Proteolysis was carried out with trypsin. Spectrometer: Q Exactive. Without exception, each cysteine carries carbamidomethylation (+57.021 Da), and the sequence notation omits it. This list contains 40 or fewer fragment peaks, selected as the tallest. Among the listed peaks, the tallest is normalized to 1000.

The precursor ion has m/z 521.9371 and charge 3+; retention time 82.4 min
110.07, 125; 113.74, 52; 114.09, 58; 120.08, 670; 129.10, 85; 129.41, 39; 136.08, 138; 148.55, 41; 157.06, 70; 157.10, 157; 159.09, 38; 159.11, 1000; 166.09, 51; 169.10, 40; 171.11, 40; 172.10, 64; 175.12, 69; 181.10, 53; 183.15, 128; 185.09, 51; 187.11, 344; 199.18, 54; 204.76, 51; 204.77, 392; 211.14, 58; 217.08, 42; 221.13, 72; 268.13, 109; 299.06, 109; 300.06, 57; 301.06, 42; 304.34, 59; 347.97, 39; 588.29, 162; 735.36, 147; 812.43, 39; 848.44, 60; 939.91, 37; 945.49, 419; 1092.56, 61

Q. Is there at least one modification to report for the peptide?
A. Negative.

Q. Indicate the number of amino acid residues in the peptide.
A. Length: 13 residues.

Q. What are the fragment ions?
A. y1 (175.12); y4 (588.29); y5 (735.36); y6 (848.44); y7 (945.49); y8 (1092.56); b2 (187.11); b2-18 (169.10); a2 (159.11); int. SP-28 (157.10); int. PL-28 (183.15); int. SP (185.09); int. PL (211.14); imm. H (110.07); imm. F (120.08)

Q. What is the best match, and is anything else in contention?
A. SVSPTFPLFFHER
Confidence: 99%
Runners-up: n/a

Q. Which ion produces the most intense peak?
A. The peak at m/z 159.11 is a2: the first 2 residues (SV), charge 1+, minus CO.

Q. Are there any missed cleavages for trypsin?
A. None.